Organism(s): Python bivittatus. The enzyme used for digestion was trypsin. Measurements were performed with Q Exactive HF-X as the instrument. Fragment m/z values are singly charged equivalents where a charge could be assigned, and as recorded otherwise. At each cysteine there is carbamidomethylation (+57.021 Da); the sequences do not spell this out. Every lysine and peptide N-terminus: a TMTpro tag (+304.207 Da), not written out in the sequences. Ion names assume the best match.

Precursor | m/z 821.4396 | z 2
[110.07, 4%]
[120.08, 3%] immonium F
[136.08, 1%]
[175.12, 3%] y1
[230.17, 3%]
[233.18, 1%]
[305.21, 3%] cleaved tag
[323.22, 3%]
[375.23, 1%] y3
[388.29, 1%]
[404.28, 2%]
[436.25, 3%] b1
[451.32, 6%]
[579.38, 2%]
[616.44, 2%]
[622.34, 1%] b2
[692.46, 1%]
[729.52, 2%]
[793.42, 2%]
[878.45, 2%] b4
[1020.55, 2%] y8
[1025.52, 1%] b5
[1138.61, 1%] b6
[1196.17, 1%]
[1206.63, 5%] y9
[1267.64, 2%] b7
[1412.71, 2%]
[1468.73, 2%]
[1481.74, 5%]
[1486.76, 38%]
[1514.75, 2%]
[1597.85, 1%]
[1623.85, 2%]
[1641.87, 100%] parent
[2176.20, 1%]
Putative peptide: MWQQFLETVR
Posterior probability: 90%
Modifications: only the fixed ones
Formula: C69[13C]7H117N17[15N]2O19S
Calculated monoisotopic mass: 1640.8669 Da
Mass error: -1.4 ppm
Share of listed intensity explained: 60%
Bond coverage: 7 of 9
Source protein: Epoxide hydrolase (EPHX1, A0A9F2RAI0)
Position in protein: 1-10
Protein's organism: Python bivittatus
Neutral mass: 1640.865 Da
Residues whose order the peaks leave open: T8-V9